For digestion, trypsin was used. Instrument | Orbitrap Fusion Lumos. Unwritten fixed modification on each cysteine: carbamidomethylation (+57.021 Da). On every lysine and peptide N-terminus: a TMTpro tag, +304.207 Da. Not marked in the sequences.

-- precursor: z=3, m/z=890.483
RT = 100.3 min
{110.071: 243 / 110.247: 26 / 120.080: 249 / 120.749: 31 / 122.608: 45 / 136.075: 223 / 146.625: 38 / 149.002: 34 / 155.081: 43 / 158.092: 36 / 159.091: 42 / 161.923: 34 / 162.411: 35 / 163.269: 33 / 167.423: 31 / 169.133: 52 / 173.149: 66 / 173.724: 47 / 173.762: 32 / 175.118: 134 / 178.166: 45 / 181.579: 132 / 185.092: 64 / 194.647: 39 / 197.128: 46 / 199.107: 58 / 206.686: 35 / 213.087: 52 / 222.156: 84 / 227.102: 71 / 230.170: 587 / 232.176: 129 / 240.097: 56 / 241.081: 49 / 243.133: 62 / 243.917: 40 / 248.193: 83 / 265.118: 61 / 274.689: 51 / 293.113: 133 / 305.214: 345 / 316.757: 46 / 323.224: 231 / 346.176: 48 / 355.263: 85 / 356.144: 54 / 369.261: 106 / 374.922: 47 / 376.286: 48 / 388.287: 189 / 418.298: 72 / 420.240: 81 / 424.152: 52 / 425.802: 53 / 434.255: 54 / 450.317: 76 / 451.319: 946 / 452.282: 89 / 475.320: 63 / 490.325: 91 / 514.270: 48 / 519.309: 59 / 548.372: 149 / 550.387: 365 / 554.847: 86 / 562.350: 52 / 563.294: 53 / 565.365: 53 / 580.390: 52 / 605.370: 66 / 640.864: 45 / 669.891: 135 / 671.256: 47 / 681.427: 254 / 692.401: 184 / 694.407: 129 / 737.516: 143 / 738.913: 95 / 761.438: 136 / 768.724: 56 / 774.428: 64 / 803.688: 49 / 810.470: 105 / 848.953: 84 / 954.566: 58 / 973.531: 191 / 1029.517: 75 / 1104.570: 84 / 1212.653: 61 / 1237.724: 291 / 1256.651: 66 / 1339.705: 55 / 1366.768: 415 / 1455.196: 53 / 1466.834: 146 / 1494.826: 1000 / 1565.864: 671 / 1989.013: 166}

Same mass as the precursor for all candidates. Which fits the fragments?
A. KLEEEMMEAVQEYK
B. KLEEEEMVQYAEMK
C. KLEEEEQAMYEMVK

Option C.

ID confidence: 99%
Peak labels:
136.075,immonium Y
243.133,int(LE)
265.118,int(YE-CO)
293.113,int(YE)
305.214,cleaved tag
369.261,b1 2+
424.152,int(MYE)
425.802,b2 2+
451.319,y1
490.325,b3 2+
550.387,y2
554.847,b4 2+
681.427,y3
737.516,b1
738.913,b7-H2O 2+
774.428,b8-H2O 2+
810.470,y4
848.953,b9 2+
973.531,y5
1104.570,y6
1237.724,b5
1366.768,b6
1466.834,a7
1494.826,b7
1565.864,b8
1989.013,b11